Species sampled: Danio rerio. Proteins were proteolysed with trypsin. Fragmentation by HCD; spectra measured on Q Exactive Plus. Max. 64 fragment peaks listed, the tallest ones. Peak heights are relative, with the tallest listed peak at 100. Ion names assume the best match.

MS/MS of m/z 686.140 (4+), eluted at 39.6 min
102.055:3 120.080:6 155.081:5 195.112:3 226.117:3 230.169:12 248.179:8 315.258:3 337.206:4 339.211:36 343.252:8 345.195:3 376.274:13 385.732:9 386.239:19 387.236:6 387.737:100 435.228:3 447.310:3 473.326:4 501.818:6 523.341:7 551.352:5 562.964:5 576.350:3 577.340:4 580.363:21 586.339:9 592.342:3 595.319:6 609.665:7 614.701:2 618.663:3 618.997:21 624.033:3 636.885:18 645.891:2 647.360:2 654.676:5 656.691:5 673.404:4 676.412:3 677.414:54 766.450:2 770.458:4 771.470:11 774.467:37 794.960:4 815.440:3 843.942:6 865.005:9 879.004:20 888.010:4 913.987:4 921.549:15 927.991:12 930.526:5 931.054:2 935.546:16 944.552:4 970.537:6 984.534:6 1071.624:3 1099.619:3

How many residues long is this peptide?
It contains 19 residues.

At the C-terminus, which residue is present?
Lysine [K].

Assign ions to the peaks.
102.055 (immonium E); 120.080 (immonium F); 155.081 (GP internal); 195.112 (PP internal); 226.117 (GPA internal); 230.169 (tag ion); 339.211 (y4++); 345.195 (b1+); 376.274 (y1+); 386.239 (b3-H3PO4++); 387.737 (y5++); 435.228 (b3++); 523.341 (y2+); 562.964 (b11+++); 577.340 (b6-H3PO4++); 580.363 (y3+); 595.319 (b12+++); 618.997 (b13+++); 656.691 (b14+++); 677.414 (y4+); 766.450 (b10-H3PO4++); 771.470 (b3-H3PO4+); 774.467 (y5+); 794.960 (b11-H3PO4++); 815.440 (b10++); 843.942 (b11++); 879.004 (b13-H3PO4++); 927.991 (b13++); 935.546 (b14-H3PO4++); 984.534 (b14++)

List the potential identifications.
(tmt)-DK(tmt)S(ph)PERPPAIGPALPPGFK(tmt) - 0.99

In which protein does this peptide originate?
GPALPP motifs-containing protein 1 (gpalpp1, Q6DBU2), residues 153 to 171.

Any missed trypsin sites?
1 missed: after K2.

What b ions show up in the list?
b1, b3, b10, b11, b12, b13 and b14.

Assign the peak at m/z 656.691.
The peak at m/z 656.691 is assigned to b14+++, which represents the first 14 residues (DKSPERPPAIGPAL), charge 3+.